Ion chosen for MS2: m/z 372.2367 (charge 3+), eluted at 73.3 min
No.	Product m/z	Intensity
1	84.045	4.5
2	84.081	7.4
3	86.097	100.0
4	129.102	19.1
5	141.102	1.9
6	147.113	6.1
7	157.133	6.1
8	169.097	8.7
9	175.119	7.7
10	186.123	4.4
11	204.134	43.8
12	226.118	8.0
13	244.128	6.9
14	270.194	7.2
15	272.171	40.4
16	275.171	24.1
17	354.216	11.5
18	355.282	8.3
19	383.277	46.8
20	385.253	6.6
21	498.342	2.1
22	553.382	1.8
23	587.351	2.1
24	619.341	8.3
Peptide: RLLLGSTVQK
Probability: 99%
PTMs: none | Chemical formula: C49H91N15O14 | Calculated mass: 1113.6870 Da | Cleavages seen: 6 of 9 | Protein's organism: Pseudomonas putida | Residues the ladder does not order: R1-L2, S6-V8
Peak labels:
86.097  imm. L/I
383.277  b3
275.171  y2
129.102  y1-H2O
355.282  a3
619.341  y6
84.081  imm. K-NH3
270.194  b2
147.113  y1
84.045  imm. Q-NH3
553.382  b5

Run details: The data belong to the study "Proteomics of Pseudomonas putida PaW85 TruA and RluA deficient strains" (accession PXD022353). The sample under study is from Pseudomonas putida KT2440. Sample conditions: strain: PaW85 (KT2440 isogenic); material: whole cells; genotype: truA deletion; medium: M9 glucose + casamino acids; time: mid-log phase. Proteolysis was carried out with trypsin. Acquired on LTQ Orbitrap XL.